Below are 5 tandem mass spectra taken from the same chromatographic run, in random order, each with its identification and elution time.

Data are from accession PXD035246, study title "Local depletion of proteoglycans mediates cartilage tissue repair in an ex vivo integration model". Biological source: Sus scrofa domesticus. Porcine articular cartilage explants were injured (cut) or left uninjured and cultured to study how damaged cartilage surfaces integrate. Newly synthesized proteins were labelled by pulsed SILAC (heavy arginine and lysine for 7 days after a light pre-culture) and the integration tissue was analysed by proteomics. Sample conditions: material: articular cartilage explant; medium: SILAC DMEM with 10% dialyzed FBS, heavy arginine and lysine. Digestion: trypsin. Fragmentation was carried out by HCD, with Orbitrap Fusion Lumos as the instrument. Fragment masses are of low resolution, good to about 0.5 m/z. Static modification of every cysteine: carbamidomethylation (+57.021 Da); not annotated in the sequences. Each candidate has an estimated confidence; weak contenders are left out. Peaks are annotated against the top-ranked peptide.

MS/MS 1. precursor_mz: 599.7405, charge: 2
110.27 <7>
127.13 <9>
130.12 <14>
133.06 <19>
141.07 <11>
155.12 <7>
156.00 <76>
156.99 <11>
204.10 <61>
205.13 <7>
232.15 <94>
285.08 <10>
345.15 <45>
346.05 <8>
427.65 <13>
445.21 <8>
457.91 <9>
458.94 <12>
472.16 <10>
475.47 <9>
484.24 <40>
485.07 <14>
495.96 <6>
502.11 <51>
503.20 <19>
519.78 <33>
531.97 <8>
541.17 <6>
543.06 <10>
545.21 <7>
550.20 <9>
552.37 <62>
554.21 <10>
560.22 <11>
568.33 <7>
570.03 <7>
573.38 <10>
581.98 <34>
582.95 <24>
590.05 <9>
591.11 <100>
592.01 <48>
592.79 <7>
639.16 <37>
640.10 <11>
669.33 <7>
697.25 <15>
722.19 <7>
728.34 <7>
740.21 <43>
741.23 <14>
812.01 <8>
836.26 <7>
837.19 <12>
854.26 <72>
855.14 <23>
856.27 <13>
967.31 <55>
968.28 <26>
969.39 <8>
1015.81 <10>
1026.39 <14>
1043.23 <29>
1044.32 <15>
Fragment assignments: 156.00 is y1 +H; 285.08 is y2 +E; 445.21 is y3 +C; 502.11 is y4 +G; 639.16 is y5 +H; 740.21 is y6 +T; 854.26 is y7 +N; 427.65 is y7²⁺; 967.31 is y8 +L; 484.24 is y8²⁺; 519.78 is y9²⁺ +A; 232.15 is b2 +CA; 345.15 is b3 +L; 560.22 is b5 +NT; 697.25 is b6 +H; 1043.23 is b9 +GCE; 722.19 is y6-H2O; 836.26 is y7-H2O; 837.19 is y7-NH3; 1026.39 is b9-NH3; 133.06 is a1; 204.10 is a2; 669.33 is a6; 591.11 is precursor-H2O²⁺; 503.20 is y4 iso1; 640.10 is y5 iso1; 741.23 is y6 iso1; 855.14 is y7 iso1; 968.28 is y8 iso1; 1044.32 is b9 iso1
Peptide: CALNTHGCEH
Reliability: 0.99
Recorded at 21.5 min

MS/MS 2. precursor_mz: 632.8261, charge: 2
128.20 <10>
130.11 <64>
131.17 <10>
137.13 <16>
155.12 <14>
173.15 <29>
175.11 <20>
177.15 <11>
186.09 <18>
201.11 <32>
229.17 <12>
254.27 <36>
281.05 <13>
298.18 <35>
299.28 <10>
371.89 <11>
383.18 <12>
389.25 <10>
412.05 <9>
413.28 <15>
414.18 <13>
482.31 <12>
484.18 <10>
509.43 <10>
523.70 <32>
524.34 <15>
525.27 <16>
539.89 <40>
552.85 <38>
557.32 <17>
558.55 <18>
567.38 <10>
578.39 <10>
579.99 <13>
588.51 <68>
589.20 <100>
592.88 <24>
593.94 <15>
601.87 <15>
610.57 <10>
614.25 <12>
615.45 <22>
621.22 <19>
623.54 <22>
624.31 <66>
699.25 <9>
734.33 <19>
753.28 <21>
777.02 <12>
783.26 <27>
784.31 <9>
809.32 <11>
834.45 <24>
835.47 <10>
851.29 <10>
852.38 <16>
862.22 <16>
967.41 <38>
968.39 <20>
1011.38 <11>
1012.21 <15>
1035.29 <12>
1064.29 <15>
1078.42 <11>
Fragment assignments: 155.12 is y1 +K(+8.01); 254.27 is y2 +V; 383.18 is y3 +E; 482.31 is y4 +V; 753.28 is y7 +TAV; 852.38 is y8 +V; 967.41 is y9 +D; 552.85 is y10²⁺ +H; 298.18 is b2 +CH; 783.26 is b7; 1011.38 is b9 +VE; 137.13 is y1-H2O; 834.45 is y8-H2O; 484.18 is a4 or y9²⁺; 784.31 is b7 iso1; 835.47 is y8-H2O iso1; 968.39 is y9 iso1
Peptide: CHDVTAVVEVK(+8.01)
Reliability: 0.99
Recorded at 30.9 min

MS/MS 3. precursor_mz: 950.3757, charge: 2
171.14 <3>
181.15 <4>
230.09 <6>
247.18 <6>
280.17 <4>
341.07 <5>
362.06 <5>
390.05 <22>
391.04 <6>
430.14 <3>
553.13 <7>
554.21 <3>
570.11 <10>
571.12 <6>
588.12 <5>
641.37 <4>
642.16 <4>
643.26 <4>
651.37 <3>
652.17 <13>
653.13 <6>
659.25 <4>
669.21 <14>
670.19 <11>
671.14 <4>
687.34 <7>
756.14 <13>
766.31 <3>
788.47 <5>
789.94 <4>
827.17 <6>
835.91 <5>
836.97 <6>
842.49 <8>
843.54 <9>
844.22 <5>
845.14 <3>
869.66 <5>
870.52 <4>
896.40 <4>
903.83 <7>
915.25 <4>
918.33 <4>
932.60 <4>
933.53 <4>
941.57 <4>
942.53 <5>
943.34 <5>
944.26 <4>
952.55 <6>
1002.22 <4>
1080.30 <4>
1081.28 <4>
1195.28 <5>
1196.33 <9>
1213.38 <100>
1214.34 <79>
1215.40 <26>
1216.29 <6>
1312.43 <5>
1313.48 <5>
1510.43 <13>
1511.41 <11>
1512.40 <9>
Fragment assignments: 844.22 is y7; 915.25 is y8 +A; 1002.22 is y9 +S; 1213.38 is y11 +PN; 1510.43 is y14 +PTV; 835.91 is y15²⁺ +C; 230.09 is b2 +DN; 390.05 is b3 +C; 687.34 is b6 +PTV; 1195.28 is y11-H2O; 1196.33 is y11-NH3; 669.21 is b6-H2O; 766.31 is b7-H2O; 362.06 is a3; 659.25 is a6; 570.11 is b5-H2O or y5-H2O; 756.14 is a7 or y14²⁺; 391.04 is b3 iso1; 1214.34 is y11 iso1; 1511.41 is y14 iso1
Peptide: DNCPTVPNSAQQDSDHD
Reliability: 0.99
Recorded at 29.2 min

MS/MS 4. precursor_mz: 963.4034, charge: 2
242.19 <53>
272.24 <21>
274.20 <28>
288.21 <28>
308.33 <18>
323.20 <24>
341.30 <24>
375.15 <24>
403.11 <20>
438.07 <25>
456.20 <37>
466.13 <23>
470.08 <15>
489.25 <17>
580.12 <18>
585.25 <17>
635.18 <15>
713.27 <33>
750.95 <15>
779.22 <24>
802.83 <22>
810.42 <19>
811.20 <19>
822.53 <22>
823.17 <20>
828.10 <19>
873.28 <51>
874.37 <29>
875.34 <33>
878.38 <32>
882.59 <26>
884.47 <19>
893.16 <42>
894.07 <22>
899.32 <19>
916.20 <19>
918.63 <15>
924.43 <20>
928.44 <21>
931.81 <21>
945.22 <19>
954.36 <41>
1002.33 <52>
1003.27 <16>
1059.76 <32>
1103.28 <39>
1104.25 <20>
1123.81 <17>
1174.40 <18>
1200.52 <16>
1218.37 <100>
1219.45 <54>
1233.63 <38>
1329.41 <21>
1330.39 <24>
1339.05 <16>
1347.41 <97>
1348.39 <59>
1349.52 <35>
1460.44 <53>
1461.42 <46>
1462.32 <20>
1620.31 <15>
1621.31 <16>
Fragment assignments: 242.19 is y2 +SK(+8.01); 456.20 is y4 +DV; 585.25 is y5 +E; 713.27 is y6 +Q; 873.28 is y7 +C; 1002.33 is y8 +E; 1103.28 is y9 +T; 1218.37 is y10 +D; 1347.41 is y11 +E; 1460.44 is y12 +L; 884.47 is y14²⁺ +FC; 466.13 is b4; 823.17 is b7 +LED; 924.43 is b8 +T; 323.20 is y3-H2O; 1329.41 is y11-H2O; 1330.39 is y11-NH3; 438.07 is a4; 954.36 is precursor-H2O²⁺; 874.37 is y7 iso1; 1003.27 is y8 iso1; 1104.25 is y9 iso1; 1219.45 is y10 iso1; 1348.39 is y11 iso1; 1461.42 is y12 iso1
Peptide: ASFCLEDTECQEDVSK(+8.01)
Reliability: 0.99
Recorded at 40.8 min

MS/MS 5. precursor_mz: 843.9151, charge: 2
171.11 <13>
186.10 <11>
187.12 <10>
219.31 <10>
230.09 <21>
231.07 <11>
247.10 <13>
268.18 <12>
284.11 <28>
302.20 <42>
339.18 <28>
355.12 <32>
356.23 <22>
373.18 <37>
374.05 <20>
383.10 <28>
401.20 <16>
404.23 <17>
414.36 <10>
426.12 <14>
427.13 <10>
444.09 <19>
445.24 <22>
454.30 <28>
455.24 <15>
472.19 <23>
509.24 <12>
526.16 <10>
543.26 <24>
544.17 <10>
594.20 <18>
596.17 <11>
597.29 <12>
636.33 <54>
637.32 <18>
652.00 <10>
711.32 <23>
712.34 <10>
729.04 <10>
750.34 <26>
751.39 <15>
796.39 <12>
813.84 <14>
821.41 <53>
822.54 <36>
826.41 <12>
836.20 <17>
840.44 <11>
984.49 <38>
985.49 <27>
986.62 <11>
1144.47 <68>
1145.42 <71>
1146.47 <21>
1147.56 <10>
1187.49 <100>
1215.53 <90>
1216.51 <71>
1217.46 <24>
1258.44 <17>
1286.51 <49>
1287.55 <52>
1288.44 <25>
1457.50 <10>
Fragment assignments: 268.18 is y2 +LK(+8.01); 339.18 is y3 +A; 636.33 is y6 +PSL; 750.34 is y7 +N; 821.41 is y8 +A; 984.49 is y9 +Y; 1144.47 is y10 +C; 1215.53 is y11 +A; 1286.51 is y12 +A; 302.20 is b3 +EGD; 401.20 is b4 +V; 472.19 is b5 +A; 543.26 is b6 +A; 284.11 is b3-H2O; 383.10 is b4-H2O; 373.18 is a4; 444.09 is a5; 544.17 is b6 iso1; 637.32 is y6 iso1; 751.39 is y7 iso1; 822.54 is y8 iso1; 985.49 is y9 iso1; 1216.51 is y11 iso1
Peptide: EGDVAACYANPSLALK(+8.01)
Reliability: 0.99
Recorded at 45.8 min